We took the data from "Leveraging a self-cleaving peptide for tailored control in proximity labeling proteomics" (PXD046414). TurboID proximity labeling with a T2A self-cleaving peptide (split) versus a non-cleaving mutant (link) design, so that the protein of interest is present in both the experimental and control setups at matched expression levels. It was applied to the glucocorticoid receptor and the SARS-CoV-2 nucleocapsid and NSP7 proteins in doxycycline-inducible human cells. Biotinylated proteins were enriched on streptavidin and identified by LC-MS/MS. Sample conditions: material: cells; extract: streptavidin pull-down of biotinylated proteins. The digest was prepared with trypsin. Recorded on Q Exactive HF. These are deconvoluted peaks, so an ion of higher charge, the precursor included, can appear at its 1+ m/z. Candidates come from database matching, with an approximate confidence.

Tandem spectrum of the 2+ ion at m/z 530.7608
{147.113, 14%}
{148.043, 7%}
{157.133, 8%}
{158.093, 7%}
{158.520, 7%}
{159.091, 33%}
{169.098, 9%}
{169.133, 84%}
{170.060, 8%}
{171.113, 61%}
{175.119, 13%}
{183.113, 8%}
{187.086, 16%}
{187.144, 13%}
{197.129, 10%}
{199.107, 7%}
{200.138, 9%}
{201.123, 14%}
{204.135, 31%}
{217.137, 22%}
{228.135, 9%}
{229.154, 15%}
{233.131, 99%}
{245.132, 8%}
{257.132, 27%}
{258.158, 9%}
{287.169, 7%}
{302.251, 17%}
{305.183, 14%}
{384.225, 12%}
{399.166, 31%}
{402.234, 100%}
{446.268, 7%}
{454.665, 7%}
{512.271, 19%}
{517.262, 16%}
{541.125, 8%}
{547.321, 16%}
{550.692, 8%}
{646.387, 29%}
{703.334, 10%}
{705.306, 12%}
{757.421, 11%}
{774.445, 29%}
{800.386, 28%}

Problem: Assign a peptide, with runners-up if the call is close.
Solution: M[+15.9949]LPWDPTGK
Estimated confidence: 98%

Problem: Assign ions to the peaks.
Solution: {"147.113": "y1", "204.135": "y2", "305.183": "y3", "402.234": "y4", "517.262": "y5", "703.334": "y6", "287.169": "y3-H2O", "384.225": "y4-H2O", "197.129": "b2-CH4SO", "233.131": "a2", "399.166": "PWD internal", "159.091": "immonium W"}